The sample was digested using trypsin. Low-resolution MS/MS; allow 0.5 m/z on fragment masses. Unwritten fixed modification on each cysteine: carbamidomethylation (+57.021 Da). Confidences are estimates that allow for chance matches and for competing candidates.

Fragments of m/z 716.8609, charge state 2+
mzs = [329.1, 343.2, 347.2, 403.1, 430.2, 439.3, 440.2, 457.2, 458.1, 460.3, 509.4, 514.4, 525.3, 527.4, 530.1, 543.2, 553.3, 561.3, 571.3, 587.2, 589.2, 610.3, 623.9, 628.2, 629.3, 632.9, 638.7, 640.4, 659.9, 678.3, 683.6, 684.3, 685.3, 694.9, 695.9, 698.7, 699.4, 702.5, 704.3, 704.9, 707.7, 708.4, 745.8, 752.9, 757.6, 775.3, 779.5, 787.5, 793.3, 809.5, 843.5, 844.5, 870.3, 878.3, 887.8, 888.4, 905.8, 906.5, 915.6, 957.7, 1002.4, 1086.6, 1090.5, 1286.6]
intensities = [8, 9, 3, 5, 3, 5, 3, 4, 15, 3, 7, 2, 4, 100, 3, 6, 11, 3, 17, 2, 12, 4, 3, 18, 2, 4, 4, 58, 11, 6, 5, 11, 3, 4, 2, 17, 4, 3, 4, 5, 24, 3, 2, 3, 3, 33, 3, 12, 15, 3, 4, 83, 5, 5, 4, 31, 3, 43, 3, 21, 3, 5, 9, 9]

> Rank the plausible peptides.
EGCEIGFIPSPVK - 0.99

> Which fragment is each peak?
343.2 -> y(3), 430.2 -> y(4), 527.4 -> y(5), 640.4 -> y(6), 787.5 -> y(7), 844.5 -> y(8), 957.7 -> y(9), 1086.6 -> y(10), 623.9 -> y(11)++, 347.2 -> b(3), 589.2 -> b(5), 793.3 -> b(7), 906.5 -> b(8), 1090.5 -> b(10), 1286.6 -> b(12), 509.4 -> y(5)-H2O, 329.1 -> b(3)-H2O, 458.1 -> b(4)-H2O, 571.3 -> b(5)-H2O, 628.2 -> b(6)-H2O, 775.3 -> b(7)-H2O, 888.4 -> b(8)-H2O, 561.3 -> a(5), 707.7 -> precursor-H2O++, 629.3 -> b(6)-H2O isotope

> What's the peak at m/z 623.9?
It is y(11)++ at m/z 623.9: the last 11 residues (CEIGFIPSPVK), charge 2+.

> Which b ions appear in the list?
b3, b5, b7, b8, b10 and b12.

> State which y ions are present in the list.
y3, y4, y5, y6, y7, y8, y9, y10 and y11.

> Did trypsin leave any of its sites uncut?
No missed cleavages.